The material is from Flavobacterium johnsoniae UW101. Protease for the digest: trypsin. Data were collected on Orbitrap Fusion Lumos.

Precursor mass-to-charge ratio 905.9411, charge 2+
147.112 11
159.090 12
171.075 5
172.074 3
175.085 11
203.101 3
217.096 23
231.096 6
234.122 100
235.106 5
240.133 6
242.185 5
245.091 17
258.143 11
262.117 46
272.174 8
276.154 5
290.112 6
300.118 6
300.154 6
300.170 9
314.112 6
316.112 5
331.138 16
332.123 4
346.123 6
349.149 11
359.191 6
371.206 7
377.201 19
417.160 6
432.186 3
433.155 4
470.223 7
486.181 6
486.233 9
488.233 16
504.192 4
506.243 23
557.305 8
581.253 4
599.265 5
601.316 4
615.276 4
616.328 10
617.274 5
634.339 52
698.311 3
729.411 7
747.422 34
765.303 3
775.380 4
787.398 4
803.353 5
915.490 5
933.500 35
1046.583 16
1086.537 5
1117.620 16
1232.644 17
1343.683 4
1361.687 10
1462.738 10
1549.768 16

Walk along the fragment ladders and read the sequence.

A neutral mass of 1809.868 Da follows from the precursor at m/z 905.9411 with charge 2+.

y ladder, starting at 19.018 for water plus a proton, read from the C-terminus:
y1 147.112: +128.094 = K
y2 276.154: +129.042 = E
y3 377.201: +101.047 = T
y4 506.243: +129.042 = E
y5 634.339: +128.096 = K
y6 747.422: +113.083 = L/I
y7 933.500: +186.078 = W
y8 1046.583: +113.083 = L/I
y9 1117.620: +71.037 = A
y10 1232.644: +115.024 = D
y11 1361.687: +129.043 = E
y12 1462.738: +101.051 = T
y13 1549.768: +87.030 = S
Step from the last y ion to MH+: 261.11 = a gap that fits F + N (order open)

With a proton (1.007) as the starting point, the b ladder from the N-terminus reads:
b2 262.117: +261.110 = a gap that fits F + N (order open)
b3 349.149: +87.032 = S
b 765.303: +416.154 = a stretch of undetermined residues

Partial sequence: <gap 261.110>STEDALWLKETEK. Each L may be isoleucine.

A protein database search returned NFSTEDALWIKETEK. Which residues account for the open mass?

261.110 = NF (calculated 261.111)
Peptide mass: 1809.878 Da (calculated).

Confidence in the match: confident, 99%
Explained peaks: 147.112 = y(1), 159.090 = immonium W, 203.101 = TE-CO internal, 217.096 = FS-H2O internal, 231.096 = TE internal, 234.122 = a(2), 235.106 = FS internal, 242.185 = IK internal, 245.091 = b(2)-NH3, 258.143 = y(2)-H2O, 262.117 = b(2), 272.174 = LW-CO internal, 276.154 = y(2), 300.154 = DAL internal, 300.170 = LW internal, 316.112 = EDA internal, 331.138 = b(3)-H2O, 332.123 = b(3)-NH3, 346.123 = TED internal, 349.149 = b(3), 359.191 = y(3)-H2O, 371.206 = ALW internal, 377.201 = y(3), 417.160 = TEDA internal, 432.186 = b(4)-H2O, 433.155 = STED internal, 486.233 = DALW internal, 488.233 = y(4)-H2O, 506.243 = y(4), 557.305 = WIKE internal, 616.328 = y(5)-H2O, 634.339 = y(5), 729.411 = y(6)-H2O, 747.422 = y(6), 765.303 = b(7), 775.380 = y(13)^2+, 915.490 = y(7)-H2O, 933.500 = y(7), 1046.583 = y(8), 1117.620 = y(9), 1232.644 = y(10), 1343.683 = y(11)-H2O, 1361.687 = y(11), 1462.738 = y(12), 1549.768 = y(13)